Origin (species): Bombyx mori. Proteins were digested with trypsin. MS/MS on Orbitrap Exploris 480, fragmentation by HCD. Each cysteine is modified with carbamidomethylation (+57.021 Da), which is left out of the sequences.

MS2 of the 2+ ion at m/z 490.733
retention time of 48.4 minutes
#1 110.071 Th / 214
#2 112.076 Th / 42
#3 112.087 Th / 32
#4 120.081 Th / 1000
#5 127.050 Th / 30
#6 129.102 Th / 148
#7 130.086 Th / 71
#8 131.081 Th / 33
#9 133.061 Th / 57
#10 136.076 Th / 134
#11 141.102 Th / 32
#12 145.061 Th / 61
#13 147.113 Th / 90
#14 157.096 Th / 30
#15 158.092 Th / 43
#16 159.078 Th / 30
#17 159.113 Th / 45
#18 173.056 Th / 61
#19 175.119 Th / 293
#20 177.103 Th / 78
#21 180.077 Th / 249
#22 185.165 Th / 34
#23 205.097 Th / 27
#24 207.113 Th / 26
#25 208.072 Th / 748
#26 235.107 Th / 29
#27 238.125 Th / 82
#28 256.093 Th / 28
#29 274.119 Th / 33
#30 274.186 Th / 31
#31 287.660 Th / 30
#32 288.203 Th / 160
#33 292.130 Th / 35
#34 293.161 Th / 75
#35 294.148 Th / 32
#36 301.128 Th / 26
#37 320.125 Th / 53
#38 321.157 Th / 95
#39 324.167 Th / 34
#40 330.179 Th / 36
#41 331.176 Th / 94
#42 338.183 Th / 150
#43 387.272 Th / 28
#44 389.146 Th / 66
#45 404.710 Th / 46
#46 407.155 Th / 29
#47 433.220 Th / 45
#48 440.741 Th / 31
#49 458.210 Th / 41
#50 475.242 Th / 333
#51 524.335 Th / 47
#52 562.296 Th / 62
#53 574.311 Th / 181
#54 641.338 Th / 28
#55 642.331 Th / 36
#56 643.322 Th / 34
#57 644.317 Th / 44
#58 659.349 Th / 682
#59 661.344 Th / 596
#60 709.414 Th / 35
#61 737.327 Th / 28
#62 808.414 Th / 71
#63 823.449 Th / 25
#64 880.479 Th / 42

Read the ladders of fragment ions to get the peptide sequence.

In neutral form, the 2+ precursor at m/z 490.733 has a mass of 979.451 Da.

y series from the C-terminal end, starting value H2O + H+ (19.018):
y1 175.119: +156.101 = R
y2 338.183: +163.064 = Y
y3 475.242: +137.059 = H
y4 574.311: +99.069 = V
y5 661.344: +87.033 = S
y6 808.414: +147.070 = F
Whole peptide (MH+) minus the last y ion: 172.04 = tentatively D + G, order unknown

b series, read from the N-terminus, beginning at a proton (1.007):
b2 173.056: +172.049 = tentatively D + G, order unknown
b3 320.125: +147.069 = F
b4 407.155: +87.030 = S

Combined: (172.049 Da)FSVHYR. These steps give only the mass of each gap.

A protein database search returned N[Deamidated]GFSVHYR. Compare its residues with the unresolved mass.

172.049: N[Deamidated]G, 172.048 by calculation
Peptide mass: 979.451 Da (calculated).

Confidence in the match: almost certain
Matched peaks: 110.071: immonium H, 112.087: immonium R-17, 120.081: immonium F, 136.076: immonium Y, 145.061: a2, 158.092: y1-17, 173.056: b2, 175.119: y1, 177.103: internal-GF-28, 205.097: internal-GF, 207.113: internal-FS-28, 235.107: internal-FS, 287.660: y4(2+), 292.130: a3, 301.128: internal-HY, 320.125: b3, 321.157: y2-17, 324.167: internal-SVH, 331.176: y5(2+), 338.183: y2, 389.146: b4-18, 404.710: y6(2+), 407.155: b4, 433.220: y7(2+), 475.242: y3, 574.311: y4, 644.317: y5-17, 661.344: y5, 808.414: y6